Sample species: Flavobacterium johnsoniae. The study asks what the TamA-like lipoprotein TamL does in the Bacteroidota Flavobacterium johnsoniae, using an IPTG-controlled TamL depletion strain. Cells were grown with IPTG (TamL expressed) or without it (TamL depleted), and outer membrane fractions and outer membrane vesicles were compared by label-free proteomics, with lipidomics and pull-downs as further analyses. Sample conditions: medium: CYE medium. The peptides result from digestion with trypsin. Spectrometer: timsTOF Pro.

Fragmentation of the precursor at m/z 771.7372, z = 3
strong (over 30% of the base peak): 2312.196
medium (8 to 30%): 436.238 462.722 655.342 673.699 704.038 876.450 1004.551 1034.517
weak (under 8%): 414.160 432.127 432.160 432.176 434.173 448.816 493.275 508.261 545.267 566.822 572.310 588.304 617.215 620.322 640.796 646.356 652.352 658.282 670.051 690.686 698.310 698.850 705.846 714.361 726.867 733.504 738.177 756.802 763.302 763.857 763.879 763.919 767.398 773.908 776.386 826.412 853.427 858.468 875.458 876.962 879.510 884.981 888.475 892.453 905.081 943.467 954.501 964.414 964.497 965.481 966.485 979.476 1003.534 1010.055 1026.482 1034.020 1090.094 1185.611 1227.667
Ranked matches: {"MYHLLEHVGTKPN[+0.9840]VFYHVK": "unlikely"}
Fragment annotation: 414.160 is b3-H2O | 432.176 is b3 | 462.722 is b7 2+ | 545.267 is b4 | 566.822 is y9 2+ | 655.342 is b11 2+ | 763.919 is y13 2+ | 875.458 is b15-H2O 2+ | 876.450 is y15-NH3 2+ | 884.981 is y15 2+ | 1010.055 is y17 2+ | 1034.517 is b17 2+